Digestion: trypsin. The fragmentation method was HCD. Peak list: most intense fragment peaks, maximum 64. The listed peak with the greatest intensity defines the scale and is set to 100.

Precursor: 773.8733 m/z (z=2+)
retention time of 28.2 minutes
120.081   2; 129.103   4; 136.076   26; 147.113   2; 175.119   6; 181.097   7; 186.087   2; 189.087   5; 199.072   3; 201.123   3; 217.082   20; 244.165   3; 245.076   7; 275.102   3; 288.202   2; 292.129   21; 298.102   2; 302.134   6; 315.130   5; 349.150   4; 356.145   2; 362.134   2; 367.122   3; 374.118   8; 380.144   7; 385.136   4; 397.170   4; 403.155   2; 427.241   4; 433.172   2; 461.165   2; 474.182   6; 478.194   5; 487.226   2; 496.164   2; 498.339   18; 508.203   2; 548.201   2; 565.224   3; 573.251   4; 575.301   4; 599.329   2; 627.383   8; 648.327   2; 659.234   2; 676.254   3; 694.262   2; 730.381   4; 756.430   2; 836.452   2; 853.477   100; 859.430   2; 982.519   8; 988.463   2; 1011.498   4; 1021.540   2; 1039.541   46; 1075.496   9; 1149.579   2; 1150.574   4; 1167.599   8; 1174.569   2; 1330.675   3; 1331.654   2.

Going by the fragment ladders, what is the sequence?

Since the precursor at m/z 773.8733 has charge 2+, its neutral mass is 1545.732 Da.

y ladder as read from the C-terminus, with water plus a proton (19.018) as the base:
y1 175.119: +156.101 = R
y2 288.202: +113.083 = L/I
y4 498.339: +210.137 = a gap consistent with L/I + P
y5 627.383: +129.044 = E
y6 756.430: +129.047 = E
y7 853.477: +97.047 = P
y8 982.519: +129.042 = E
y9 1039.541: +57.022 = G
y10 1167.599: +128.058 = Q
Difference between MH+ and the last y ion: 379.14 = a gap, not read here

b-ion series, N-terminus onward, starting at 1.007 (a proton):
b2 217.082: +216.075 = a gap consistent with D + T, or E + S
b3 380.144: +163.062 = Y
b4 508.203: +128.059 = Q
b5 565.224: +57.021 = G
b6 694.262: +129.038 = E

Putting the steps together: {216.075}YQGEPEE{210.137}LR. This is not a full sequence. I and L are not distinguished.

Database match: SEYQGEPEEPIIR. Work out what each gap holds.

- SE: calculated 216.075, observed 216.075
- PI: calculated 210.137, observed 210.137
Total: 1545.731 Da calculated, 1545.732 Da from the precursor.

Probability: 99%
Ions assigned:
| m/z | ion |
|---|---|
| 136.076 | Imm-Y |
| 175.119 | y1 |
| 186.087 | QG internal |
| 189.087 | a2 |
| 199.072 | b2-18 |
| 217.082 | b2 |
| 288.202 | y2 |
| 292.129 | YQ internal |
| 315.130 | QGE internal |
| 349.150 | YQG internal |
| 356.145 | EPE internal |
| 362.134 | b3-18 |
| 380.144 | b3 |
| 427.241 | y7(2+) |
| 478.194 | EYQG internal |
| 498.339 | y4 |
| 508.203 | b4 |
| 548.201 | b5-17 |
| 565.224 | b5 |
| 575.301 | y10-18(2+) |
| 627.383 | y5 |
| 676.254 | b6-18 |
| 694.262 | b6 |
| 756.430 | y6 |
| 836.452 | y7-17 |
| 853.477 | y7 |
| 982.519 | y8 |
| 1039.541 | y9 |
| 1149.579 | y10-18 |
| 1150.574 | y10-17 |
| 1167.599 | y10 |